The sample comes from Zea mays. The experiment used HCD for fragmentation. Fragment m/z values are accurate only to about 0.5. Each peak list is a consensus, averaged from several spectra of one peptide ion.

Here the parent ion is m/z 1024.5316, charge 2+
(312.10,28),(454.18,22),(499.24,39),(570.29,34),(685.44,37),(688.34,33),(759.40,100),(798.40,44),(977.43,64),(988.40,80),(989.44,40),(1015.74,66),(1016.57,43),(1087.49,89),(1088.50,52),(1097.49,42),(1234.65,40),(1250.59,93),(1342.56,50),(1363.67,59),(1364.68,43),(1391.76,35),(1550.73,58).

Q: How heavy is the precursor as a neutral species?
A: 2047.049 Da; that is (m/z − 1.00728) times 2.

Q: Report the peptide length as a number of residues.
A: It has 19 residues.

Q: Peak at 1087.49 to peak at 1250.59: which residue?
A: The residue matching the gap of 163.10 is tyrosine (Y), residue mass 163.06.

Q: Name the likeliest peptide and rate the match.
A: KLASVADLYVNDAFGTAHR
How sure: very strong

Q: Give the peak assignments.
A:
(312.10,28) y2,(454.18,22) ?,(499.24,39) b5,(570.29,34) b6,(685.44,37) b7,(688.34,33) y6,(759.40,100) y7,(798.40,44) b8,(977.43,64) ?,(988.40,80) y9,(989.44,40) y9 iso1,(1015.74,66) prec-H2O^2+,(1016.57,43) ?,(1087.49,89) y10,(1088.50,52) y10 iso1,(1097.49,42) ?,(1234.65,40) ?,(1250.59,93) y11,(1342.56,50) ?,(1363.67,59) y12,(1364.68,43) y12 iso1,(1391.76,35) ?,(1550.73,58) ?.